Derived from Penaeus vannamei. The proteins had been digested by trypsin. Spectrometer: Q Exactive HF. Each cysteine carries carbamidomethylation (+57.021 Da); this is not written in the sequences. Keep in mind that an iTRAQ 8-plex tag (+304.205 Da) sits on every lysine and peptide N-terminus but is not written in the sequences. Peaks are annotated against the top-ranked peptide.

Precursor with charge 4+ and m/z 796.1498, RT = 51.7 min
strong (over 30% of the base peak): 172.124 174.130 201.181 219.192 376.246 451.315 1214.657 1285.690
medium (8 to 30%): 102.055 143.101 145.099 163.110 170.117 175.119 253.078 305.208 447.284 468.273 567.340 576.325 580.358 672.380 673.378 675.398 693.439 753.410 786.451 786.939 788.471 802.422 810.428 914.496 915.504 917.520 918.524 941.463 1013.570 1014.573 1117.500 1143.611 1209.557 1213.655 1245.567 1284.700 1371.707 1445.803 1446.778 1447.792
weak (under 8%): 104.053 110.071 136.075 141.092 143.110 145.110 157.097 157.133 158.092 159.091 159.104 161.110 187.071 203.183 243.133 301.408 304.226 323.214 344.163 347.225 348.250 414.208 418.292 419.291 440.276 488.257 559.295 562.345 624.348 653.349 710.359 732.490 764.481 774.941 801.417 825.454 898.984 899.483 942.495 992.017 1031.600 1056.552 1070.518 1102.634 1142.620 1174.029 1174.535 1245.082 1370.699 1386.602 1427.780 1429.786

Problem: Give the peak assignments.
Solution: 102.055 E immonium, 104.053 M immonium, 136.075 Y immonium, 347.225 y3 2+, 440.276 a1, 451.315 y1, 468.273 b1, 562.345 y2-H2O, 567.340 b2, 580.358 y2, 693.439 y3, 753.410 b4, 764.481 y4, 774.941 y11 2+, 810.428 b5, 825.454 y12 2+, 898.984 y13 2+, 899.483 y13 2+ M+1, 941.463 b6, 992.017 y15 2+, 1056.552 y16 2+, 1070.518 b7, 1117.500 b17 2+, 1174.029 b18 2+, 1174.535 b18 2+ M+1, 1209.557 b19 2+, 1245.082 b20 2+

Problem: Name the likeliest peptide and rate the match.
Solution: YVGEGMEEGEFTEAREDLAALEK
Confidence: 99%

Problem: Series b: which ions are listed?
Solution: b1, b2, b4, b5, b6, b7, b17, b18, b19 and b20.

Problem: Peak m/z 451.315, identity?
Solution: m/z: 451.315 | Ion: y1 | Description: the last residue (K), charge 1+